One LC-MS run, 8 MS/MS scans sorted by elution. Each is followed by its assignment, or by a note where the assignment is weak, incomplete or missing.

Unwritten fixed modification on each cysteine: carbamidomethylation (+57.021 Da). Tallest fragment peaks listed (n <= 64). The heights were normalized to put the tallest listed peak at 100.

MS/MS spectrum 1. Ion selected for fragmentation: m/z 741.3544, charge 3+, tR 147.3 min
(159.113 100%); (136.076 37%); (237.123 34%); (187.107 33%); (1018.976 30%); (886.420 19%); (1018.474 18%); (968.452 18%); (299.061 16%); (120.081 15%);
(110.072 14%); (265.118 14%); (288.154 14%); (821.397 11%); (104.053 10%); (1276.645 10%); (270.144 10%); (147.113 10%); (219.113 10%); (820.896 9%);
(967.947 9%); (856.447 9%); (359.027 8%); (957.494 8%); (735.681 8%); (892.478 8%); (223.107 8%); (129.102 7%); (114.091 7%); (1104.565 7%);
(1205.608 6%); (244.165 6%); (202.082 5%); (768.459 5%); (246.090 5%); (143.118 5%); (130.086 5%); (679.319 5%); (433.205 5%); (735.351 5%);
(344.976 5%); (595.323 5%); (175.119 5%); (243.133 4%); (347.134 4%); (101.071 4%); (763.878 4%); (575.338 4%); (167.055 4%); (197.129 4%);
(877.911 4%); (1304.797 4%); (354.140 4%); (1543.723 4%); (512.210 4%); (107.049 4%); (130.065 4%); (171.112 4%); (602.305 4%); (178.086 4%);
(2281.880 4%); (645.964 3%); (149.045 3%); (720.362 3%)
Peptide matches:
#1 SVTYMNSYATFTGSHELSVK (0.99)
Residues the ladder does not order: S1-V2, G13-H15, E16-V19
Matched peaks:
104.053  immonium M
110.072  immonium H
120.081  immonium F
129.102  y1-H2O
130.086  y1-NH3
136.076  immonium Y
147.113  y1
159.113  a2
187.107  b2
202.082  internal NS
237.123  internal TY-CO
243.133  internal EL
246.090  internal MN
265.118  internal TY
270.144  b3-H2O
288.154  b3
354.140  internal SHE
433.205  b4-H2O
575.338  y5
679.319  y18³⁺
720.362  y13²⁺
735.351  prec-H2O³⁺
735.681  prec-NH3³⁺
763.878  y14²⁺
820.896  y15²⁺
821.397  y15²⁺ 13C
856.447  y8
877.911  y16-NH3²⁺
886.420  y16²⁺
957.494  y9
967.947  y17²⁺
968.452  y17²⁺ 13C
1018.474  y18²⁺
1018.976  y18²⁺ 13C
1104.565  y10
1205.608  y11
1276.645  y12

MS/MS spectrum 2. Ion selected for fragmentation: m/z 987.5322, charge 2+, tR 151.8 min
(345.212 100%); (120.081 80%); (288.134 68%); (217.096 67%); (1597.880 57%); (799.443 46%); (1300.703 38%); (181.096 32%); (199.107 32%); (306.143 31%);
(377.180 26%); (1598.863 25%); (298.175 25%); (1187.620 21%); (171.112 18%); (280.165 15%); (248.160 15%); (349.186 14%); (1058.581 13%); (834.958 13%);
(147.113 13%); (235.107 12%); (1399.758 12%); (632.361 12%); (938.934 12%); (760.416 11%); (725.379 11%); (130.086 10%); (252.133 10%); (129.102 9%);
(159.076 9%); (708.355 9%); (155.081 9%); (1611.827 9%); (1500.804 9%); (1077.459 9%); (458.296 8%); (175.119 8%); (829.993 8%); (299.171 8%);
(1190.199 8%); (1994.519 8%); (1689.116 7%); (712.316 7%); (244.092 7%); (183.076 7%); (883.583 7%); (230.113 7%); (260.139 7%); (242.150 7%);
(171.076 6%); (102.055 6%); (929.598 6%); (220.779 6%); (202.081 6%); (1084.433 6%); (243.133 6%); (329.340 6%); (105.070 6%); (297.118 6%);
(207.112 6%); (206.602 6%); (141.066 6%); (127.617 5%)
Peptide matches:
#1 FSAAPTVLENALQSSIPTK (0.99)
Residues the ladder does not order: F1-S2, P5-V7, N10-L12
Matched peaks:
102.055  immonium E
120.081  immonium F
129.102  y1-H2O
130.086  y1-NH3
141.066  internal SA-H2O
147.113  y1
159.076  internal SA
171.112  internal PT-CO
181.096  internal PT-H2O
199.107  internal PT
207.112  a2
217.096  b2-H2O
230.113  internal SAA
235.107  b2
242.150  internal LQ
243.133  internal LE
244.092  internal EN
248.160  y2
280.165  internal PTV-H2O
288.134  b3-H2O
298.175  internal PTV
299.171  internal NAL
306.143  b3
345.212  y3
349.186  a4
377.180  b4
458.296  y4
632.361  y6
760.416  y7
799.443  y15²⁺
834.958  y16²⁺
1058.581  y10
1187.620  y11
1300.703  y12
1597.880  y15
1611.827  b16-H2O

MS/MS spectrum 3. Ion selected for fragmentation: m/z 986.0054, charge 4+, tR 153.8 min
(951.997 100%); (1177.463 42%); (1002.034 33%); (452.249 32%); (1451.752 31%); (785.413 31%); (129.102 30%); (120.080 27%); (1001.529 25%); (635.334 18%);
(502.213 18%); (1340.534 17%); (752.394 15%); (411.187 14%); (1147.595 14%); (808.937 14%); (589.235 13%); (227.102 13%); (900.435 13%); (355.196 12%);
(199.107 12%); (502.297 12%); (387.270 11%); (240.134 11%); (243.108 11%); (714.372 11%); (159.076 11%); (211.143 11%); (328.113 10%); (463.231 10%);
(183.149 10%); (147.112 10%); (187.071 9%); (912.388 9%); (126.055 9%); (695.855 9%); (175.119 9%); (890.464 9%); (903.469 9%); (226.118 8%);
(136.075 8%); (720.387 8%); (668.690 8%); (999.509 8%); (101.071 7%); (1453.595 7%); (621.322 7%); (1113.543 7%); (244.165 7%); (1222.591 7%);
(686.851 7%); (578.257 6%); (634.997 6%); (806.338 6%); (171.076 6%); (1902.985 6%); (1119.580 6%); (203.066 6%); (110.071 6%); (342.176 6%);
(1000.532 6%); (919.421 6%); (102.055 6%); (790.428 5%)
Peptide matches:
#1 GEIDSPPSEPIVFQTGDGIVPPEKPQINVDAPDDVIR (0.90)
Residues the ladder does not order: G1-E2, I3-S5, P6-E9, P10-I19, P22-E23, P25-I27, P32-D33, V35-I36
Matched peaks:
101.071  immonium Q
102.055  immonium E
120.080  immonium F
159.076  a2
175.119  y1
183.149  internal PI-CO
187.071  b2
199.107  internal EP-CO
203.066  internal DS
211.143  internal PI
226.118  internal PQ
227.102  internal EP
328.113  internal PDD
355.196  internal PEK
387.270  y3
411.187  internal PPSE
452.249  internal PPEK
502.213  b5
502.297  y4
621.322  internal PPSEPI
634.997  y17³⁺
714.372  y6
785.413  y7
790.428  y14²⁺
900.435  y8
903.469  y16²⁺
912.388  b9
951.997  y17²⁺
999.509  y9
1001.529  y18²⁺
1002.034  y18²⁺ 13C
1113.543  y10
1451.752  y13
1902.985  y17

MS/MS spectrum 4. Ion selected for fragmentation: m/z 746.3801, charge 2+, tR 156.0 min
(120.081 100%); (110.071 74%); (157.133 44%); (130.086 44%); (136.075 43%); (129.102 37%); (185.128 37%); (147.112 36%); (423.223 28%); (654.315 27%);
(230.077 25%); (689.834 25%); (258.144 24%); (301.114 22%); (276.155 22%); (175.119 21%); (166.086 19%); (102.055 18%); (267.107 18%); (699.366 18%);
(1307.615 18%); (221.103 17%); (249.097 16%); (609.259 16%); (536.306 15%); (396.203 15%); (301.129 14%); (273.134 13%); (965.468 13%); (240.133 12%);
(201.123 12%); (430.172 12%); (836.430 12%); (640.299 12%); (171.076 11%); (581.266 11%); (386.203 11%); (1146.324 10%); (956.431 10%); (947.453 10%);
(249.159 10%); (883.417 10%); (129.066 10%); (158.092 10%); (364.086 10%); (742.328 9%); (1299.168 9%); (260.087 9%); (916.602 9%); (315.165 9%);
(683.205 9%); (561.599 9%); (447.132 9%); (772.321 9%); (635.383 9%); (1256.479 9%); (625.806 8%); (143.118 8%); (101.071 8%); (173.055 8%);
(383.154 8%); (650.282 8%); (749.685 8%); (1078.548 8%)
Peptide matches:
#1 LAGGDIEHYLFEK (0.99)
Residues the ladder does not order: G4-D5
Matched peaks:
101.071  internal AG-CO
102.055  immonium E
110.071  immonium H
120.081  immonium F
129.066  internal AG
129.102  y1-H2O
130.086  y1-NH3
136.075  immonium Y
147.112  y1
157.133  a2
173.055  internal GD
185.128  b2
230.077  internal GGD
249.097  internal EH-H2O
258.144  y2-H2O
267.107  internal EH
273.134  internal HY-CO
276.155  y2
301.114  internal AGGD
301.129  internal HY
423.223  y3
430.172  internal EHY
536.306  y4
625.806  y10²⁺
654.315  y11²⁺
689.834  y12²⁺
699.366  y5
836.430  y6
947.453  y7-H2O
965.468  y7
1078.548  y8
1307.615  y11

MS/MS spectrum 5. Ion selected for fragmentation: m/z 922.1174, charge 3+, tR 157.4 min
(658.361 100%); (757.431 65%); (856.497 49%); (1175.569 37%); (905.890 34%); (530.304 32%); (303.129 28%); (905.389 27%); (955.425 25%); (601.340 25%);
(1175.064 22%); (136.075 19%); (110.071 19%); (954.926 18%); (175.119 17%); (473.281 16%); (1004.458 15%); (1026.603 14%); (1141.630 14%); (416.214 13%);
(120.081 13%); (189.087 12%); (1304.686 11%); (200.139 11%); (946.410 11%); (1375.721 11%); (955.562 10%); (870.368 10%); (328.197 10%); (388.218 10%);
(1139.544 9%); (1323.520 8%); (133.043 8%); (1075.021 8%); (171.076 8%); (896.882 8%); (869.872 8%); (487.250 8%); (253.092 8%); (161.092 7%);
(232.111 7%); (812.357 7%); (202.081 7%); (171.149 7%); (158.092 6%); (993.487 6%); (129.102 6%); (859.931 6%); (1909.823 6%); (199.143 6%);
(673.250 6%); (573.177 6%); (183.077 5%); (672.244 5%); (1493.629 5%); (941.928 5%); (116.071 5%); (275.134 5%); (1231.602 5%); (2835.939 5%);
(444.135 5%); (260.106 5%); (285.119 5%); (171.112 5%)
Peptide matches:
#1 TSNIAEYCVVDHAYDAVVVGAGGAGLR (0.99)
Residues the ladder does not order: T1-S2, C8-H12, G23-L26
Matched peaks:
110.071  immonium H
133.043  immonium C(cam)
136.075  immonium Y
158.092  y1-NH3
161.092  a2
171.076  b2-H2O
171.112  internal AV
171.149  internal VV-CO
175.119  y1
189.087  b2
199.143  internal VV
202.081  internal SN
232.111  internal CV-CO
253.092  internal DH
260.106  internal CV
275.134  a3
285.119  b3-H2O
303.129  b3
328.197  y3-NH3
388.218  a4
416.214  b4
473.281  y5
487.250  b5
530.304  y6
601.340  y7
658.361  y8
757.431  y9
812.357  b14²⁺
856.497  y10
869.872  b15²⁺
870.368  b15²⁺ 13C
896.882  b16-NH3²⁺
905.389  b16²⁺
905.890  b16²⁺ 13C
946.410  b17-NH3²⁺
954.926  b17²⁺
955.425  b17²⁺ 13C
955.562  y11
993.487  y20²⁺
1004.458  b18²⁺
1026.603  y12
1075.021  y21²⁺
1139.544  y22²⁺
1141.630  y13
1231.602  y24²⁺
1304.686  y14
1375.721  y15

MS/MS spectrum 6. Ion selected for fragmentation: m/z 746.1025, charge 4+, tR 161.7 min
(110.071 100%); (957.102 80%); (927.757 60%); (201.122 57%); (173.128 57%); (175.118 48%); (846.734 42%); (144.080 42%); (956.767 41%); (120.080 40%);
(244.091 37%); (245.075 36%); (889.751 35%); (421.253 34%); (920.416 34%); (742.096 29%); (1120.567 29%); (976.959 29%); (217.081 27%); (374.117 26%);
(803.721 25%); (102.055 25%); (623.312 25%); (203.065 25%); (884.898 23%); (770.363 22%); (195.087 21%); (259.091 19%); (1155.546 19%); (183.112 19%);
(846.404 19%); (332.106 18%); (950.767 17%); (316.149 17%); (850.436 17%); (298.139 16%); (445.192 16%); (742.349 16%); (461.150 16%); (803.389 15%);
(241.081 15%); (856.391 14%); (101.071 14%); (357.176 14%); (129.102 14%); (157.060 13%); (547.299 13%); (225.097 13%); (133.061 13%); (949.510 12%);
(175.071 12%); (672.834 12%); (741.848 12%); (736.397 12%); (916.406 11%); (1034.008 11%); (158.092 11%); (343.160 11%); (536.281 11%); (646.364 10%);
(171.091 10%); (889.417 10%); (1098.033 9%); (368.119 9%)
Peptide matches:
#1 LSDEEVDQLLAGHDDSHGNVNISDFVR (0.99)
Residues the ladder does not order: D7-L9, H13-D15, S16-H17, G18-N19, F25-V26
Matched peaks:
101.071  immonium Q
102.055  immonium E
110.071  immonium H
120.080  immonium F
158.092  y1-NH3
173.128  a2
175.071  internal SD-CO
175.118  y1
183.112  b2-H2O
195.087  internal GH
201.122  b2
203.065  internal SD
217.081  internal DE-CO
225.097  internal SH
241.081  internal EE-H2O
244.091  internal DQ
245.075  internal DE
259.091  internal EE
298.139  b3-H2O
316.149  b3
332.106  internal SDE
343.160  internal VDQ
357.176  internal DQL
368.119  internal HDD
374.117  internal DEE
421.253  y3
445.192  b4
461.150  internal SDEE
536.281  y4
623.312  y5
672.834  y12²⁺
736.397  y6
741.848  prec-NH3⁴⁺
742.096  prec-NH3⁴⁺ 13C
742.349  prec-NH3⁴⁺ 13C2
770.363  y21³⁺
803.389  y22³⁺
803.721  y22³⁺ 13C
846.404  y23³⁺
846.734  y23³⁺ 13C
850.436  y7
856.391  y15²⁺
884.898  y16²⁺
889.417  y24³⁺
920.416  y17²⁺
927.757  y25³⁺
949.510  y8
956.767  y26³⁺
957.102  y26³⁺ 13C
976.959  y18²⁺
1120.567  y10

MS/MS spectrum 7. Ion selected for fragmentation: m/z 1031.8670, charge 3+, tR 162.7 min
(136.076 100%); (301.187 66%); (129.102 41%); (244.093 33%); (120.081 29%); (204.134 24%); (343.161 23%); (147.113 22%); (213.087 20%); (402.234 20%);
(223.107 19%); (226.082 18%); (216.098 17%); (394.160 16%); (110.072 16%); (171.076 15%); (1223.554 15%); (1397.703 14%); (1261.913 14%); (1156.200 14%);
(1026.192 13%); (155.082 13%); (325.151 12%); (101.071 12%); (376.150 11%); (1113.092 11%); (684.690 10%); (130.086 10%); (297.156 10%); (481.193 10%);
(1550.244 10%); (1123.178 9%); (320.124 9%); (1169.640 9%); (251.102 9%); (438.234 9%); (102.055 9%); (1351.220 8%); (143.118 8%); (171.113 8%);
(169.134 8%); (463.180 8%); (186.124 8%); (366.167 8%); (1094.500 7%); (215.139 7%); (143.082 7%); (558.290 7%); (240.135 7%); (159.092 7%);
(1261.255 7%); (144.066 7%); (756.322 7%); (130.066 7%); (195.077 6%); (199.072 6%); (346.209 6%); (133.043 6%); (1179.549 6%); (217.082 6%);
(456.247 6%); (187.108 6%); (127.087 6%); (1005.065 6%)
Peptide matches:
#1 (ac)-TSYSQFLTDAQKDELRQIANQIVTPGK (0.90)
Residues the ladder does not order: S2-Y3, Q5-F6, T8-D9, A10-V23
Matched peaks:
101.071  immonium Q
102.055  immonium E
120.081  immonium F
127.087  internal PG-CO
129.102  y1-H2O
130.086  y1-NH3
136.076  immonium Y
144.066  b1
147.113  y1
155.082  internal PG
186.124  y2-H2O
187.108  y2-NH3
199.072  internal TD-H2O
204.134  y2
213.087  b2-H2O
215.139  internal LT
216.098  internal SQ
217.082  internal TD
223.107  internal SY-CO
251.102  internal SY
301.187  y3
366.167  a3
376.150  b3-H2O
394.160  b3
402.234  y4
463.180  b4-H2O
481.193  b4
756.322  b6
1005.065  y18²⁺
1026.192  prec-NH3³⁺
1113.092  y20²⁺
1169.640  y21²⁺

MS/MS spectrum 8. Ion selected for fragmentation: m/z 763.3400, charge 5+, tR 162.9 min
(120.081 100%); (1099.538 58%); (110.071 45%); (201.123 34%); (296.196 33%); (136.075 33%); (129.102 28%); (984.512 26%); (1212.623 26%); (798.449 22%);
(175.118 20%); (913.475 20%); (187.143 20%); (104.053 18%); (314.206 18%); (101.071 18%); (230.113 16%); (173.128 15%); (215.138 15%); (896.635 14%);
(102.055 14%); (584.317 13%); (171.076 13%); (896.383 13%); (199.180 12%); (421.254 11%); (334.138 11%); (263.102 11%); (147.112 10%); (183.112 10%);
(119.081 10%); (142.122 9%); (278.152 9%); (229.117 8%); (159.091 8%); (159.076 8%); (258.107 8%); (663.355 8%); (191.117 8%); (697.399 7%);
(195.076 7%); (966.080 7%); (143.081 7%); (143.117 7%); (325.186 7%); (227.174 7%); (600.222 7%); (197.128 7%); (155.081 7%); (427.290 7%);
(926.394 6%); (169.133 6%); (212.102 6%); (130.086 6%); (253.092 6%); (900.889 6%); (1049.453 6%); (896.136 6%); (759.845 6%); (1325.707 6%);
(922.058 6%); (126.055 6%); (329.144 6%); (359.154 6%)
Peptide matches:
#1 ITQEAFDIMGFEDHETHDLYSNVAGIMHM(ox)GEMK (0.30)
#2 ITQEAFDIMGFEDHETHDLYSNVAGIM(ox)HMGEMK (0.30)
Positional isomers that this scan does not fully resolve.
Matched peaks (best match):
101.071  immonium Q
102.055  immonium E
104.053  immonium M
110.071  immonium H
120.081  immonium F
129.102  y1-H2O
130.086  y1-NH3
136.075  immonium Y
147.112  y1
187.143  a2
197.128  b2-H2O
215.138  b2
278.152  y2
325.186  b3-H2O
329.144  internal QEA
334.138  internal AFD
359.154  internal TQE
922.058  y24³⁺
1049.453  y9

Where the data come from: Derived from Brugia malayi. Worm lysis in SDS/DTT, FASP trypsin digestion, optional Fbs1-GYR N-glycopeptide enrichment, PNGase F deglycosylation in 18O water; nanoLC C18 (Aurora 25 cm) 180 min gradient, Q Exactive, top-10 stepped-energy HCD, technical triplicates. The sample: material: whole worms; time: adult male; treatment: PNGase F deglycosylation in 18O water; extract: total tryptic peptides (no enrichment). The peptides come from proteins digested with trypsin. These spectra were measured on Q Exactive.